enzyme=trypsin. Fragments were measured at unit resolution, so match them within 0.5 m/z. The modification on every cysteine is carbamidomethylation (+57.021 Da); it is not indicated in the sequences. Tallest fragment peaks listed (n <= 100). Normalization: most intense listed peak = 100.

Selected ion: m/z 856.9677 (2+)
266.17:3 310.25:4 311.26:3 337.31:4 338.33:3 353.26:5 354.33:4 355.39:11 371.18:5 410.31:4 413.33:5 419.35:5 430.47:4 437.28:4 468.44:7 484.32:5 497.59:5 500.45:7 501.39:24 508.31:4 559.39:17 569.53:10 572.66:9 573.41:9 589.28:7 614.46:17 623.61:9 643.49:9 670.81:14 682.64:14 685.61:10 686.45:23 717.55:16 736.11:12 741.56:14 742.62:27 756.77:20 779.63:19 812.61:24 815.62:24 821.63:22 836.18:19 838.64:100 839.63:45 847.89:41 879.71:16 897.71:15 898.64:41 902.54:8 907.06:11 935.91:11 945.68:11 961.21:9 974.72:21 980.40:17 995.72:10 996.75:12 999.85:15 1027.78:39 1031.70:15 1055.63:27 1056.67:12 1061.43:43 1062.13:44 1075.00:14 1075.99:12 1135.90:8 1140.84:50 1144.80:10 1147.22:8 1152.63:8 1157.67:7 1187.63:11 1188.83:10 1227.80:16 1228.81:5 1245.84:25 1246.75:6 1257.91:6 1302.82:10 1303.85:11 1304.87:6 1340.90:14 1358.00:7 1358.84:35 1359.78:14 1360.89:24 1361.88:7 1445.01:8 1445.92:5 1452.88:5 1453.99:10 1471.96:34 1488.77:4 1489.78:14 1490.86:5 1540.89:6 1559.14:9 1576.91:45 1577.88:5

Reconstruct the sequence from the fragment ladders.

The precursor m/z of 856.9677 at charge 2+ translates to a neutral mass of 1711.921 Da.

In the y series, reading runs from the C-terminus and begins at water plus a proton (19.018):
y ion 355.39: +336.37 = a gap, left open
y ion 468.44: +113.05 = L/I
y ion 569.53: +101.09 = T
y ion 682.64: +113.11 = L/I
y ion 898.64: +216.00 = perhaps D + T, or E + S (order unknown)
y ion 1027.78: +129.14 = E
y ion 1140.84: +113.06 = L/I
y ion 1303.85: +163.01 = Y
y ion 1360.89: +57.04 = G
y ion 1576.91: +216.02 = perhaps D + T, or E + S (order unknown)
Between the last y ion and the whole peptide (MH+): 136.02 = a gap, left open

b ions, from the N-terminus, starting at a proton (1.007):
b ion 353.26: +352.25 = a gap, left open
b ion 410.31: +57.05 = G
b ion 573.41: +163.10 = Y
b ion 686.45: +113.04 = L/I
b ion 815.62: +129.17 = E
b ion 902.54: +86.92 = S
b ion 1031.70: +129.16 = E
b ion 1144.80: +113.10 = L/I
b ion 1245.84: +101.04 = T
b ion 1358.84: +113.00 = L/I
b ion 1471.96: +113.12 = L/I
The last b ion falls 222.96 short of MH+ minus water, which corresponds to a gap, left open

Putting the steps together: (136.02 Da)(216.02 Da)GYLESELTLL(222.96 Da). This is not a full sequence. L = Leu or Ile.

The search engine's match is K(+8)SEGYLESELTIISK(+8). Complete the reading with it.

136.02 = K(+8) (calculated 136.109)
216.02 = SE (calculated 216.075)
222.96 = SK(+8) (calculated 223.141)
Peptide mass: 1711.921 Da (calculated).

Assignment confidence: 0.99
Assignments: y10 1140.84, y14 1576.91, parent-H2O++ 847.89, y8 898.64, y9 1027.78, b12 1358.84, b13 1471.96, b11 1245.84, y12 1360.89, b7 815.62, b6 686.45, b11-H2O 1227.80, b9 1031.70, y6 682.64, b12 13C 1359.78, b12-H2O 1340.90, y11 1303.85, y3 355.39, b10 1144.80, y5 569.53, b13-H2O 1453.99, b5 573.41, b11++ 623.61, b8 902.54, y4 468.44, y12 13C 1361.88, b11 13C 1246.75, b14-H2O 1540.89, y11 13C 1304.87, y14 13C 1577.88, b3 353.26, b4 410.31, y3-H2O 337.31